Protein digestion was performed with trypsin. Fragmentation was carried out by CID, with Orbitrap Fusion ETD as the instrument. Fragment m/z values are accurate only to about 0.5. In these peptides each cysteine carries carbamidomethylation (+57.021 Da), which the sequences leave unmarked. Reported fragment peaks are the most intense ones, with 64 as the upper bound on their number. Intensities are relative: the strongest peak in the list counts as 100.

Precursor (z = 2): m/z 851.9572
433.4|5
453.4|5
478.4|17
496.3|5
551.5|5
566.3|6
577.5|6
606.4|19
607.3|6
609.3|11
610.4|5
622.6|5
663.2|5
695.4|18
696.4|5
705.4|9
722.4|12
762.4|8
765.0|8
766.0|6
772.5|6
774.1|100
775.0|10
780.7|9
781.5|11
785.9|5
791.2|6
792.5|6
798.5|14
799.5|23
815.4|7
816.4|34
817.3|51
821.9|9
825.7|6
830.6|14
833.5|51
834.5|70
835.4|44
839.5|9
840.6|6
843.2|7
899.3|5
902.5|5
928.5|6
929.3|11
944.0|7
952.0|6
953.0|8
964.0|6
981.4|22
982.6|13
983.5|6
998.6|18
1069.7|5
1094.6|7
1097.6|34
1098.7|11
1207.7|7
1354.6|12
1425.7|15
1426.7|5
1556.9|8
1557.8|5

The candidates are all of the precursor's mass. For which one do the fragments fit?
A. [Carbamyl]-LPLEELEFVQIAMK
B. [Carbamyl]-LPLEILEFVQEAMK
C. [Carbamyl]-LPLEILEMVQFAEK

It's B: [Carbamyl]-LPLEILEFVQEAMK. Matched b and y ion counts: 6 for A, 15 for B and 10 for C.

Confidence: high, 85%
Ion assignments: 478.4 (y4 or b4-H2O), 496.3 (b4), 606.4 (y5), 607.3 (y5 13C), 609.3 (b5), 610.4 (b5 13C), 705.4 (y6), 722.4 (b6), 774.1 (y13²⁺), 833.5 (b7-H2O), 981.4 (y8), 998.6 (b8), 1094.6 (y9), 1097.6 (b9), 1098.7 (b9 13C), 1354.6 (b11), 1425.7 (b12), 1426.7 (b12 13C), 1556.9 (b13), 1557.8 (b13 13C)